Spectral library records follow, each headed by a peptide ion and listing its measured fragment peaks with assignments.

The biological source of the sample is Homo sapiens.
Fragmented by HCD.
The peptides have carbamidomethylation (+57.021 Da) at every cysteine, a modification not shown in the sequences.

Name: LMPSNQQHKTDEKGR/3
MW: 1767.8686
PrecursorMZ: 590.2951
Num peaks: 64
104.0538 2 immonium M
110.0720 3 immonium H
112.0879 2 immonium R-NH3
124.1126 2
129.1026 6
131.1187 2
147.1132 2
157.0978 2 internal PS-CO
169.1332 33
175.1189 3 y1
185.0918 2 internal PS
217.1369 35 a2
232.1412 2 y2
242.1499 3
245.1313 6 b2
302.9865 2
360.2349 3 y3
410.7086 3
417.2275 1 y7^2
438.2286 5
444.2217 2
454.2388 2
464.2714 1
471.9134 2
472.2462 2 y4-NH3
485.7570 2 y8^2
489.2794 5 y4
497.2491 3
502.9194 4
503.2516 7
508.9225 68 y13^3
529.2084 2
530.7142 1
545.7178 2
552.6016 4 y14^3
555.2579 2
581.2868 6
581.7831 7
604.3054 2 y5
605.3085 2 y10-NH3^2
613.8112 1 y10^2
634.3057 7
662.3254 2 y11-NH3^2
670.8395 6 y11^2
692.3087 2 internal PSNQQH
697.3261 2
705.3527 11 y6
714.3529 16 y12^2
719.3393 2
719.8405 2
745.3500 2
753.8694 4 y13-H2O^2
754.3696 10 y13-NH3^2
762.3564 2
762.8797 100 y13^2
820.4052 3
828.3990 3 y14^2
828.9055 3 y14^2 13C
833.4503 4 y7
875.4462 2
904.4545 2
970.5087 5 y8
1036.4746 3
1098.5598 2 y9
Reliability: confident

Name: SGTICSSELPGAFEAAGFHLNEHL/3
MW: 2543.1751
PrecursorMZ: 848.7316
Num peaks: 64
175.1194 8
200.1027 8 internal AAG
201.1234 8
210.0251 7
214.1547 6
215.1390 8
226.1181 13 internal PGA
228.0975 21 b3-H2O
242.1500 17
246.1083 33 b3
248.0699 8
262.0859 10
268.1660 11 internal LPG
269.1623 12 y2
270.1429 8
274.1221 7
286.1028 7 internal SSE-H2O
300.1540 10
304.1140 10 internal SSE
313.1866 15
341.1822 19 b4-H2O
355.2337 7
359.1958 8 b4
361.1541 16 internal ICS
432.1913 20 internal GTIC
446.1331 9
464.1450 14 internal CSSE
502.2313 10 internal PGAFE
512.2465 7 y4
549.2315 7
573.2645 7 internal PGAFEA
577.2274 8
584.2846 7
602.2935 7
625.3290 8 y5
671.3522 9
739.8370 7
762.3913 16 y6
796.3776 8 y15-H2O^2
805.3904 75 y15^2
861.9308 14 y16^2
922.4637 8
956.1448 9
966.4782 23 y8
993.5159 10
993.8361 10
996.5616 100
1013.4945 6 y19^2
1031.5321 15
1037.5182 19 y9
1038.5066 10
1093.4993 7 y20^2
1095.6406 8
1108.5568 19 y10
1152.6543 48
1237.5957 15 y11
1265.7400 15
1310.6300 15
1311.6401 20
1336.7806 10
1341.6895 43
1384.6641 16 y12
1512.7363 7 y14
1609.7767 61 y15
Reliability: confident

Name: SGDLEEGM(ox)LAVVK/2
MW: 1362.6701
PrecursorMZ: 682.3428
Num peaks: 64
101.0712 4
102.0554 4 immonium E
115.0868 11
117.0660 8 a2
124.9998 11
129.1023 16 y1-H2O
130.0864 10 y1-NH3
133.0861 42
136.0759 4
145.0607 25 b2
147.1128 24 y1
167.0556 8
171.0761 4
177.0865 4
177.1122 8
188.1027 14
189.0869 4
199.0361 3
201.1235 25 internal DL-CO
215.1391 9 internal LE-CO
225.0493 14
226.0434 5
229.1185 6 internal DL
239.0947 16
242.0780 4 b3-H2O
243.1341 9 internal LE
246.1816 19 y2
260.0877 100 b3
269.0780 18
288.1187 6
299.0607 8
316.0967 6
327.1661 3
344.1072 6
345.1786 10 a4
345.2485 16 y3
371.1191 5
373.1706 4 b4
389.1844 4 internal GM(ox)LA
416.2875 10 y4
424.2556 4
429.1822 4
445.1397 6
454.2294 3
484.2059 5 b5-H2O
488.2557 5
518.2269 5
529.3722 6 y5
553.2988 7
583.2717 4
617.2912 4
624.2745 4
629.2575 4
669.4297 12 y7-CH4SO
723.3461 4
733.4313 12 y7
780.4587 4
798.4691 17 y8-CH4SO
862.4734 16 y8
909.4915 4
927.5148 15 y9-CH4SO
973.5074 4 y9-H2O
991.5153 10 y9
992.5059 6
Reliability: confident

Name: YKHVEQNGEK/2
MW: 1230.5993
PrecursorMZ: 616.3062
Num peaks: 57
110.0718 12 immonium H
112.0879 1
121.8507 1
129.1024 100 y1-H2O
130.0864 7 y1-NH3
136.0758 6 immonium Y
147.1134 15 y1
175.1187 2
181.8129 2
209.1412 2 internal HV-CO
231.1230 11
237.1338 8 internal HV
240.1349 3
242.1861 8
258.1452 3 y2-H2O
258.9714 2
274.1547 2 b2-H2O
275.1394 3 b2-NH3
276.1560 6 y2
292.1663 19 b2
333.1771 3 y3
357.1758 2 internal VEQ
371.2292 6
411.2145 6 b3-H2O
429.2232 6 b3
447.2225 2 y4
462.2250 2
463.7437 2
464.2456 3
470.7281 67 y8^2
494.2402 2 internal HVEQ
517.2429 2
528.2966 8 b4
534.7762 11 y9^2
541.4841 2
559.7917 11
564.7658 2
575.2759 6 y5
590.2906 2
607.3209 9
607.8082 8
608.7947 2
661.3431 2
686.3117 2 y6-H2O
704.3206 23 y6
786.3656 2 y7-NH3
790.4006 5
794.3461 3
803.3898 34 y7
861.4326 13
922.4280 2
940.4493 54 y8
942.4472 5
956.5120 5
972.4547 8
990.4747 31
1085.5150 6
Reliability: confident